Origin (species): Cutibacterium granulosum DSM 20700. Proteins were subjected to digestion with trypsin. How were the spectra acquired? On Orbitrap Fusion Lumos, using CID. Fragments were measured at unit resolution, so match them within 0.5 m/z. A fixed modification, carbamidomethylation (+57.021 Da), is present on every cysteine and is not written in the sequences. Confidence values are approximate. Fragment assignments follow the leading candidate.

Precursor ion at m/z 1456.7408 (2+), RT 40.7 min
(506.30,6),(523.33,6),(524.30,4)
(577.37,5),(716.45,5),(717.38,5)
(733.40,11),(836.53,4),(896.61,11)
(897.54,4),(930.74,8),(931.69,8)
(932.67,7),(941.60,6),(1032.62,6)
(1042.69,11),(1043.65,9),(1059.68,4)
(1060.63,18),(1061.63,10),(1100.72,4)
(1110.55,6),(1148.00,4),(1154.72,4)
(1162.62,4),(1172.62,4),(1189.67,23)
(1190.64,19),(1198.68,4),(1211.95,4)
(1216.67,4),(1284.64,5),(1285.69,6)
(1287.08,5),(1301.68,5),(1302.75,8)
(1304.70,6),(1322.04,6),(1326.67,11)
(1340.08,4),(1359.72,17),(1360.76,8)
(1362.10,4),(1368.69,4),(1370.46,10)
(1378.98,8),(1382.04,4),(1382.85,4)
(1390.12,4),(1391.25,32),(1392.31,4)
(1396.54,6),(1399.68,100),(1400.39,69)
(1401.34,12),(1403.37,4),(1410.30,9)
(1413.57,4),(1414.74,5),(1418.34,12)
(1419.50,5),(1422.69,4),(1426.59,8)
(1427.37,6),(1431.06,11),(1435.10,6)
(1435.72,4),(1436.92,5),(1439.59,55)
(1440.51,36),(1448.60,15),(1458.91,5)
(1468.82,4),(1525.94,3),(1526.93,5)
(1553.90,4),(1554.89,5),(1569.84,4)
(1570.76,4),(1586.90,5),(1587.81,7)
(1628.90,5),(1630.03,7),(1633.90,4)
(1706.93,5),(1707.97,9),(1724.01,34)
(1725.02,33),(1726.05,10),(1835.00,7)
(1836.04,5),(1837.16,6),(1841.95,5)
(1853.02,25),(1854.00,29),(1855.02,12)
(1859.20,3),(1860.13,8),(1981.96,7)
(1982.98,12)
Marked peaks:
523.33 y4
733.40 y6 +PI
896.61 y7 +Y
1059.68 y8 +Y
1302.75 y11 +SGV
1359.72 y12 +G
1458.91 y13 +V
1586.90 y14 +Q
1724.01 y15 +H
1853.02 y16 +E
1981.96 y17 +E
1399.68 y24^2
1060.63 b9
1189.67 b10 +E
1326.67 b11 +H
1553.90 b13 +QV
506.30 y4-NH3
716.45 y6-NH3
1284.64 y11-H2O
1285.69 y11-NH3
1569.84 y14-NH3
1706.93 y15-NH3
1835.00 y16-H2O
1042.69 b9-H2O
1172.62 b10-NH3
1436.92 b12-H2O
1032.62 a9
1448.60 parent-NH3^2
897.54 y7+i
1061.63 b9+i
1190.64 b10+i
1360.76 y12+i
1554.89 b13+i
1570.76 y14-NH3+i
1725.02 y15+i
Best hit: DRFVTALKEEHQVGSGVYYPIPNHR (confidence 0.99)
Mods: none
Molecular formula: C131H198N38O38
Monoisotopic mass: 2911.4729 Da
Error: -2.0 ppm
Backbone bonds with an ion: 12 of 24
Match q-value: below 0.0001
Measured neutral mass: 2911.467 Da
Residues whose order the peaks leave open: R2-K8, S15-V17, P20-I21, P22-R25